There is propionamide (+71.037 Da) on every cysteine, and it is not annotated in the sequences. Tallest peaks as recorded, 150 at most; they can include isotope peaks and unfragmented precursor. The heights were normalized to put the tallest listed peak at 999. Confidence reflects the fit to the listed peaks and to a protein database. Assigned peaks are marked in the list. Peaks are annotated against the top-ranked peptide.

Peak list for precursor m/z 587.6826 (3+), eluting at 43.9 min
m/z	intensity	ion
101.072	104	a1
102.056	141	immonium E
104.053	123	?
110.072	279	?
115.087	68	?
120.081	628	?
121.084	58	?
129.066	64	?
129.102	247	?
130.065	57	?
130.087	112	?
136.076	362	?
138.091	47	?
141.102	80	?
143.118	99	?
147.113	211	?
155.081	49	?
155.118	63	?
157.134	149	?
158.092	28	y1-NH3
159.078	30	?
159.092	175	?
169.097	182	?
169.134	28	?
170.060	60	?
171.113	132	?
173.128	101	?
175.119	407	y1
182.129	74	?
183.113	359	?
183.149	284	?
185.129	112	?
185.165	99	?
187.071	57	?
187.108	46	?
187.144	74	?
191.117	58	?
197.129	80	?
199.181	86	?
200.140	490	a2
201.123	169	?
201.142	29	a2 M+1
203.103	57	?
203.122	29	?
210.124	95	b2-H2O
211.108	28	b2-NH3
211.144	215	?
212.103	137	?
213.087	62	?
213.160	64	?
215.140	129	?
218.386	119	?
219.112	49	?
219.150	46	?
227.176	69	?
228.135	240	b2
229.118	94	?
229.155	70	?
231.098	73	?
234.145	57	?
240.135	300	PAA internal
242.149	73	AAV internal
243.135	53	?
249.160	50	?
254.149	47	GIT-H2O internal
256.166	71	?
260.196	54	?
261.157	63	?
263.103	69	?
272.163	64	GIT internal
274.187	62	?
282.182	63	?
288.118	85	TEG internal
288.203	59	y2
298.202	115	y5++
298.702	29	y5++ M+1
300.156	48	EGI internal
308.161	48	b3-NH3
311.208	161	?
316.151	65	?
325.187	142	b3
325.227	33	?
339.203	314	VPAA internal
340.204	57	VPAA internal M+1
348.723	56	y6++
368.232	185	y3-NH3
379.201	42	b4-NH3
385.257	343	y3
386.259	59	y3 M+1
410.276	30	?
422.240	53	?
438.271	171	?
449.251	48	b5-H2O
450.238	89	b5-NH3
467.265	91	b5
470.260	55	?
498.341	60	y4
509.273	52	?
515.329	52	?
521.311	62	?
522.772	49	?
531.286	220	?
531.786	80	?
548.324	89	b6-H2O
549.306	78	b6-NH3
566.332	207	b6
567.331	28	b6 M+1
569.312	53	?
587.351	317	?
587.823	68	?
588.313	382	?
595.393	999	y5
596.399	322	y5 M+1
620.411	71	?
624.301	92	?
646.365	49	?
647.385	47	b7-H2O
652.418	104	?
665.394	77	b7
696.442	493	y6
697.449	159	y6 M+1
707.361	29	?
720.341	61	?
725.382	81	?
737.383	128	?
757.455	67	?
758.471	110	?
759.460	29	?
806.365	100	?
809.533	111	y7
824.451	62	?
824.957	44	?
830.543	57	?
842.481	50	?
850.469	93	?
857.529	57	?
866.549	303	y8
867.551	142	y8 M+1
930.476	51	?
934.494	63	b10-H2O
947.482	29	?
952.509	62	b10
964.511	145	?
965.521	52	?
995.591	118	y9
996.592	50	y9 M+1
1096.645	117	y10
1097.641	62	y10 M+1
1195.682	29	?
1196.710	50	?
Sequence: QVPAAVVTEGITPLPIR (near certain)
Mods: none; Formula: C80H137N21O23; Monoisotopic mass: 1760.0196 Da; Bond coverage: 14 of 16; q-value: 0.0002; Precursor neutral mass: 1760.026 Da; Order not shown by the fragments: Q1-V2
Likely interfering peptide: LPNLLDFQSK [z=2] - 147.113 is y1, 211.144 is b2, 234.145 is y2, 438.271 is b4, 509.273 is y4, 624.301 is y5, 737.383 is y6, 850.469 is y7, 964.511 is y8

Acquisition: Peptides were generated by digestion with trypsin. What were the spectra measured on? Q Exactive.